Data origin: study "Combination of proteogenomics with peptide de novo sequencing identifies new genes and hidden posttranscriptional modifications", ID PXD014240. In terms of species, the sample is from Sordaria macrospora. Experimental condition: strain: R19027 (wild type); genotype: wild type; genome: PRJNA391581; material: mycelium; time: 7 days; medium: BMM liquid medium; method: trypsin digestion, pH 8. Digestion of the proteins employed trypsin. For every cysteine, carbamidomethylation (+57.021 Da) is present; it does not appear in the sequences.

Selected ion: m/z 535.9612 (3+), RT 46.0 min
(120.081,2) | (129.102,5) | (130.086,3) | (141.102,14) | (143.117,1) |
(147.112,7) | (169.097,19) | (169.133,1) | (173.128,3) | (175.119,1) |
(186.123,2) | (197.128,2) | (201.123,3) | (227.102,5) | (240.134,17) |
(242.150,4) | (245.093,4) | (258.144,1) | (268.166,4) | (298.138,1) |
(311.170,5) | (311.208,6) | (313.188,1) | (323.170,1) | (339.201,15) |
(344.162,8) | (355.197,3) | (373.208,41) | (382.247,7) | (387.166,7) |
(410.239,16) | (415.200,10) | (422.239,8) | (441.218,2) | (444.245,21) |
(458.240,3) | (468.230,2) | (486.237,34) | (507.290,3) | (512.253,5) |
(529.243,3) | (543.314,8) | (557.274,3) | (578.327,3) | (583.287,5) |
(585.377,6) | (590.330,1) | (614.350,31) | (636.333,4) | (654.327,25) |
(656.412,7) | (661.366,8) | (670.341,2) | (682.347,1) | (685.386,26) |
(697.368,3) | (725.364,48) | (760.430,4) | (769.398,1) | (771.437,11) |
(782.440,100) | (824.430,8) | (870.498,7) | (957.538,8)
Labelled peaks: 147.112 is y1 | 373.208 is y3 | 444.245 is y4 | 543.314 is y5 | 614.350 is y6 | 685.386 is y7 | 782.440 is y8 | 245.093 is b2 | 344.162 is b3 | 415.200 is b4 | 486.237 is b5 | 583.287 is b6 | 654.327 is b7 | 725.364 is b8 | 824.430 is b9 | 129.102 is y1-18 | 130.086 is y1-17 | 258.144 is y2-18 | 355.197 is y3-18 | 422.239 is b5-64 | 468.230 is b5-18 | 590.330 is b7-64 | 661.366 is b8-64 | 760.430 is b9-64 | 458.240 is a5 | 697.368 is a8 | 141.102 is internal-AP-28 | 169.097 is internal-AP | 169.133 is internal-PV-28 | 197.128 is internal-PV | 227.102 is internal-PE | 240.134 is internal-AAP | 242.150 is internal-VAA | 268.166 is internal-PVA | 298.138 is internal-APE | 311.170 is internal-AAPA | 313.188 is internal-AAVA | 339.201 is internal-PVAA | 410.239 is internal-PAAVA | 507.290 is internal-PVAAPA
Leading candidate: M(+15.99)PVAAPAAVPAAVAPEK - secure
Elemental formula: C72H120N18O21S
Share of listed intensity explained: 84%
Bonds covered: 14 of 16
Taxon: Sordaria macrospora
Residues whose order the peaks leave open: M1-P2, P15-E16